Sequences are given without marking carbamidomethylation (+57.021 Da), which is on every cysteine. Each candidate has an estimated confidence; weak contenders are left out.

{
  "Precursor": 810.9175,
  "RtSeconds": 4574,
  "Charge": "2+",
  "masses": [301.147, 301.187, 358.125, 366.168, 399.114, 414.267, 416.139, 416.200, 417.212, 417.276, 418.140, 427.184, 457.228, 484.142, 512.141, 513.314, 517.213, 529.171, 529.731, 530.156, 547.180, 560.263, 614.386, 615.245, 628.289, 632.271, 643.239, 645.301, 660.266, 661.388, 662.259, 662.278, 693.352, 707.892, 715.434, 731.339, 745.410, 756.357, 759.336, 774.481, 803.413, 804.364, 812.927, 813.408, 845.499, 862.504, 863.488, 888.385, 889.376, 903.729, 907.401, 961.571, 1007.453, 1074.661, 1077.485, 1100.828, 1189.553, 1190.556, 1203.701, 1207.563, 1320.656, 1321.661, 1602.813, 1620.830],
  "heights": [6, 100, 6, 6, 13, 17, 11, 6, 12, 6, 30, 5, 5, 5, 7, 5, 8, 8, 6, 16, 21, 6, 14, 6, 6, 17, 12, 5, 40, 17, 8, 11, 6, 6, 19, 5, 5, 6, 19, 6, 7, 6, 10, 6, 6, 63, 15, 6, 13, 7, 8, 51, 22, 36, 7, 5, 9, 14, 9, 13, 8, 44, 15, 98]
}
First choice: MGNDEIVFTSLIPGK
Estimated probability: 99%
PTMs: none
Chemical formula: C72H117N17O23S
Theoretical neutral mass: 1619.8229 Da
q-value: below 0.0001
Protein: Heat shock protein HslJ (SAMN05444388_102151, A0A1M5IKW5)
Protein's organism: Flavobacterium johnsoniae
Assignments: 301.187 y(3), 414.267 y(4), 416.139 int. GNDE, 418.140 b(4), 457.228 int. DEIV, 529.171 b(5)-H2O, 530.156 b(5)-NH3, 547.180 b(5), 614.386 y(6), 632.271 a(6), 643.239 b(6)-NH3, 660.266 b(6), 707.892 y(13)-H2O^2+, 715.434 y(7), 731.339 a(7), 745.410 y(14)^2+, 759.336 b(7), 862.504 y(8), 888.385 b(8)-H2O, 889.376 b(8)-NH3, 961.571 y(9), 1007.453 b(9), 1074.661 y(10), 1189.553 b(11)-H2O, 1190.556 b(11)-NH3, 1203.701 y(11), 1207.563 b(11), 1320.656 b(12), 1620.830 precursor

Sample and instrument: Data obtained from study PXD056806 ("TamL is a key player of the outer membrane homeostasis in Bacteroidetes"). The sample material stems from Flavobacterium johnsoniae. Recorded for this sample: medium: CYE medium. The digesting enzyme was trypsin. Acquisition instrument: timsTOF Pro.